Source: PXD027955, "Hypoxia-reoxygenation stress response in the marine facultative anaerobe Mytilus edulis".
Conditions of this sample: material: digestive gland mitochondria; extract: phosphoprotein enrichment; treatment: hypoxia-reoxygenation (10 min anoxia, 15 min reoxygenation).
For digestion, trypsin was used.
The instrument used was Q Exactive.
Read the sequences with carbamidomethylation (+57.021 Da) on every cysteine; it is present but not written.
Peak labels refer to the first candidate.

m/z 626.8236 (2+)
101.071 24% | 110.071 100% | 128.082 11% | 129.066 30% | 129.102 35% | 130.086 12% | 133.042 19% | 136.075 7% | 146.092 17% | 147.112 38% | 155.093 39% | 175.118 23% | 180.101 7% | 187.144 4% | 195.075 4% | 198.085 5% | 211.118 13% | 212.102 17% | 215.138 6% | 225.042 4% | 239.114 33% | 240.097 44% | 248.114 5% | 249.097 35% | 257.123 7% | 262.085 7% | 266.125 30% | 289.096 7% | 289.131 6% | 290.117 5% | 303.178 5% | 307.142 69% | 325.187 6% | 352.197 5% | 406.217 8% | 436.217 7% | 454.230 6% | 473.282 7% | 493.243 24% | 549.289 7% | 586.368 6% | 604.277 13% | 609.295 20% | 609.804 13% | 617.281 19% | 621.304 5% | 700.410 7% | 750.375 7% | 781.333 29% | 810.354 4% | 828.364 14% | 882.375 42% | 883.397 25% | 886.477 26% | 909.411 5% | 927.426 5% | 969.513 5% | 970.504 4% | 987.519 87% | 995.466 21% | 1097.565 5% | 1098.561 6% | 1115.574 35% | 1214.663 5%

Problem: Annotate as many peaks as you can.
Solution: H immonium (110.071) | y9 (987.519) | b2-NH3 (249.097) | y10 (1115.574) | b2 (266.125) | y8 (886.477) | Q immonium (101.071) | y1 (175.118) | y7-H2O(2+) (406.217) | y10-H2O(2+) (549.289) | y6 (700.410) | y4 (473.282) | y5 (586.368) | y10-NH3 (1098.561) | y2 (303.178) | y9-H2O (969.513) | b2-H2O (248.114) | y10-H2O (1097.565) | y9-NH3 (970.504)

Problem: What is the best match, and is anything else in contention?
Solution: HQTGENLGLQR
P(correct): 99%
Runners-up: none in contention

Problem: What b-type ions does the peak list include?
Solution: b2.